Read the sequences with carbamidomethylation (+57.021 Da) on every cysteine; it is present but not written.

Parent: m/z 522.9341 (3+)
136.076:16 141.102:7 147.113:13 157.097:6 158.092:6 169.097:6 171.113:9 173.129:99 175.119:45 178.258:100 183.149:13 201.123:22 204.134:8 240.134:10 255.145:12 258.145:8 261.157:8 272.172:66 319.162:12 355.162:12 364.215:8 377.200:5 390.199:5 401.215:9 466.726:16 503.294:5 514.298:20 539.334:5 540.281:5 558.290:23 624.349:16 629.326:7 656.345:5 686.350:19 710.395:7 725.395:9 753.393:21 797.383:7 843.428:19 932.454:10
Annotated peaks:
y1-NH3	158.092
y1	175.119
a2	183.149
b4-NH3++	240.134
y2-NH3	255.145
y2	272.172
b7++	377.200
y3	401.215
y4	514.298
b6	624.349
y5	629.326
y6	686.350
a7	725.395
b7	753.393
y7-NH3	797.383
Peptide call: PIREAGEQGDIEPR
Chance of being right: 0.99
Calculated mass: 1565.7798 Da
Mass error: +0.4 ppm
Intensity explained: 38%
Species: Homo sapiens
Precursor neutral mass: 1565.780 Da
Order not shown by the fragments: P1-G6

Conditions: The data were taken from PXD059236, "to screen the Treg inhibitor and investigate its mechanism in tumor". Taxon: Homo sapiens. 293T-RUNX1-Clu-Myc cells pretreated with MG132 (5 µM, 1 h), then Lac for 6 h; anti-RUNX1 or IgG immunoprecipitation, SDS-PAGE with silver staining, gel strips cut into 2 mm slices, in-gel digestion; Orbitrap Fusion Lumos LC-MS/MS. Sample details: strain: HEK293T expressing RUNX1-Clu-Myc; genotype: overexpression of RUNX1-Clu-Myc; treatment: MG132 then Lanatoside C; dose: MG132 5 µM; time: MG132 1 h, then Lanatoside C 6 h. Proteins were cut into peptides with trypsin. Fragmentation by HCD; spectra measured on Orbitrap Fusion Lumos.